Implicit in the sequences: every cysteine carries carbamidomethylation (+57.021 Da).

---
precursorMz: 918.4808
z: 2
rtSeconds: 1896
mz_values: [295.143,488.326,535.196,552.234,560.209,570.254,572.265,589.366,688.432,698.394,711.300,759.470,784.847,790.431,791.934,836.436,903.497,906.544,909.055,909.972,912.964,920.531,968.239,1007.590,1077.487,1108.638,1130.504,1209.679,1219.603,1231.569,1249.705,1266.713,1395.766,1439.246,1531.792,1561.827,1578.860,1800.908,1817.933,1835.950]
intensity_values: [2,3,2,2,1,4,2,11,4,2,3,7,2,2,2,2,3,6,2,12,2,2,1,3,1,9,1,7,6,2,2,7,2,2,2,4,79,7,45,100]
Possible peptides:
- QEPSQGTTTFAVTSILR | 99%
PTMs: none; Calculated mass: 1834.9425 Da; Precursor mass error: +2.5 ppm; Explained intensity: 74%; Backbone bonds with an ion: 10 of 16; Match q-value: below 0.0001; Measured neutral mass: 1834.947 Da; Residues whose order the peaks leave open: Q1-E2, P3-Q5, S14-R17
Matched peaks:
488.33 y4
552.23 b5-H2O
570.25 b5
572.27 internal-PSQGTT
589.37 y5
688.43 y6
711.30 b7-NH3
759.47 y7
906.54 y8
909.97 prec-NH3 2+
1007.59 y9
1077.49 b10
1108.64 y10
1130.50 b11-H2O
1209.68 y11
1266.71 y12
1561.83 y15-NH3
1578.86 y15
1835.95 prec

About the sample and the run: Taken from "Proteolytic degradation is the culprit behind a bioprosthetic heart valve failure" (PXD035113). The sample was sourced from Homo sapiens. The study asks which factors drive structural valve deterioration of bioprosthetic heart valves fixed with ethylene glycol diglycidyl ether (EGDE) instead of glutaraldehyde. Proteomes of EGDE-treated bioprosthetic valves explanted because of structural valve deterioration were compared with native aortic valves excised for calcific aortic valve disease. Digest: trypsin. Analysis was carried out on maXis.